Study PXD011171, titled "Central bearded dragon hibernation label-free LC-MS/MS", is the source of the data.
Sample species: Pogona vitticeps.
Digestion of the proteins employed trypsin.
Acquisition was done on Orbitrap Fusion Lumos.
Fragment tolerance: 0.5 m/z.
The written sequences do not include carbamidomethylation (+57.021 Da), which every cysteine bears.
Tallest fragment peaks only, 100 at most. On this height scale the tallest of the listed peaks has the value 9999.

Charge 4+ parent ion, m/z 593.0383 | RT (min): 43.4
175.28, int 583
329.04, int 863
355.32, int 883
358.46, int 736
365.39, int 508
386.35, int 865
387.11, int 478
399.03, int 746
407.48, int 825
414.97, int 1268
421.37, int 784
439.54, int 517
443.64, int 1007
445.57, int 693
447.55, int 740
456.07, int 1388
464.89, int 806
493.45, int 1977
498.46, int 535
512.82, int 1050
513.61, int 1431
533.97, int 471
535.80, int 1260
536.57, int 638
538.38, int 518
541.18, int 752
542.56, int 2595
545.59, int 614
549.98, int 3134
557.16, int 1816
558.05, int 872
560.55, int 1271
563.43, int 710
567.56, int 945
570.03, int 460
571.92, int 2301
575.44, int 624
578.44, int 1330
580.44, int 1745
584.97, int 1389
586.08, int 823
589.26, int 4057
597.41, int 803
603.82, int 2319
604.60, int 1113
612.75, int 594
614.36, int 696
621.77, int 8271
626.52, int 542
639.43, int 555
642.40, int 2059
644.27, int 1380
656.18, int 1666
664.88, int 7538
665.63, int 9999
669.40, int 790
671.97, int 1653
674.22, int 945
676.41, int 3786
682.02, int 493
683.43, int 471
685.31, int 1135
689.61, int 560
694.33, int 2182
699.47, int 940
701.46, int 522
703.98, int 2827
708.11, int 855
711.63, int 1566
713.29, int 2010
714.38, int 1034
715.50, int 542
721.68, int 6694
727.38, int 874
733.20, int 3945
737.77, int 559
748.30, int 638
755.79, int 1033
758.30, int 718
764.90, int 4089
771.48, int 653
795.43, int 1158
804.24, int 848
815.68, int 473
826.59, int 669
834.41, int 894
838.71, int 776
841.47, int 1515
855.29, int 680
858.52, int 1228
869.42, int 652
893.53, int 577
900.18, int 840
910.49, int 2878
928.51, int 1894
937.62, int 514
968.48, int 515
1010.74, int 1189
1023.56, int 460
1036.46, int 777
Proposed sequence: NLHQSNFSLSGAQVDDNNPRR, high
Theoretical neutral mass: 2368.1268 Da | Intensity explained: 35% | Backbone bonds with an ion: 10 of 20 | Protein match: Dihydropyrimidinase-related protein 1 isoform X1 (CRMP1, A0ABM5GHC8) | Protein's organism: Pogona vitticeps | Observed mass: 2368.124 Da | Order taken from the database: N1-H3, Q4-S5, G11-D15, D16-N17, N18-R20
What each peak is:
175.28 y1
542.56 y4
771.48 y6
386.35 y6²⁺
621.77 y11²⁺
664.88 y12²⁺
721.68 y13²⁺
764.90 y14²⁺
838.71 y15²⁺
365.39 b3
580.44 b5
694.33 b6
841.47 b7
928.51 b8
464.89 b8²⁺
639.43 y5-NH3
869.42 y7-NH3
676.41 b6-H2O
910.49 b8-H2O
1023.56 b9-H2O
493.45 b4 or y8²⁺